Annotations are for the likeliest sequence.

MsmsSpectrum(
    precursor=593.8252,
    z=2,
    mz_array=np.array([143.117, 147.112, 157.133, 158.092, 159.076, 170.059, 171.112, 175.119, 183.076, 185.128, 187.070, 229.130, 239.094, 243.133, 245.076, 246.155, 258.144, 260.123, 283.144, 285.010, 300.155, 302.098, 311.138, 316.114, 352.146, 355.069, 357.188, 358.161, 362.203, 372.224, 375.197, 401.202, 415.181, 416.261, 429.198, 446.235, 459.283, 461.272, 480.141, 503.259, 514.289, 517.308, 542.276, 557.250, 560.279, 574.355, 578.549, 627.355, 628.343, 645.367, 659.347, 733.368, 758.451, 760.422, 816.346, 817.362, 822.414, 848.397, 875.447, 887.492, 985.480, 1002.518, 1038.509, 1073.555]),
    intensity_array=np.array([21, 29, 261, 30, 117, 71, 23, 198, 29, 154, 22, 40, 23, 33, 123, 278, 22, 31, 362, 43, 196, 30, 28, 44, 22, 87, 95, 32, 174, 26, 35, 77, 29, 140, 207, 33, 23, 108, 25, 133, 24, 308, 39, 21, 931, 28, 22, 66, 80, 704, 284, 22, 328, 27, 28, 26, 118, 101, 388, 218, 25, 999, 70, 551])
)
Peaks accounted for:
y1 175.119
y2 246.155
y4 416.261
y5 517.308
y6 645.367
y7 758.451
y8 887.492
y9 1002.518
y10 1073.555
b2 185.128
b3 300.155
b4 429.198
b5 542.276
y1-NH3 158.092
y2-NH3 229.130
y6-H2O 627.355
y6-NH3 628.343
a2 157.133
a4 401.202
a5 514.289
internal GL-CO 143.117
internal TG 159.076
internal GL 171.112
internal AD 187.070
internal EI 243.133
internal DE 245.076
internal ADE 316.114
internal DEI 358.161
Possible sequences:
* IADEIQTGLAR | near certain
PTMs: none; Mass error: +0.4 ppm; Share of listed intensity explained: 60%; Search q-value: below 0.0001; Source protein: Ornithine aminotransferase, mitochondrial (OAT, P04181); Position in protein: 261-271; Organism: Homo sapiens; Precursor neutral mass: 1185.636 Da; Cleavage: one end was not made by the enzyme

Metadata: Taxon: Homo sapiens. The study develops a BioID proximity-labelling design for endogenous p53 in which a T2A-BirA* module is knocked into the TP53 locus and a base editor converts T2A cleavage into a p53-BirA* fusion, giving isogenic control and bait populations. Endogenous-design samples are compared with forced overexpression of p53-BirA* and parental controls by label-free quantification after doxorubicin treatment, in biological triplicate. Experimental condition: strain: HCT116; material: cells; treatment: doxorubicin and biotin; dose: doxorubicin 1 µM; biotin 50 µM; time: 24 h; medium: McCoy's 5A with dialyzed FBS; extract: streptavidin enrichment of biotinylated proteins. Peptides were generated by digestion with trypsin. Analysis was carried out on Q Exactive. Multiply charged fragments may be listed at their singly charged m/z, since the data were charge-deconvoluted.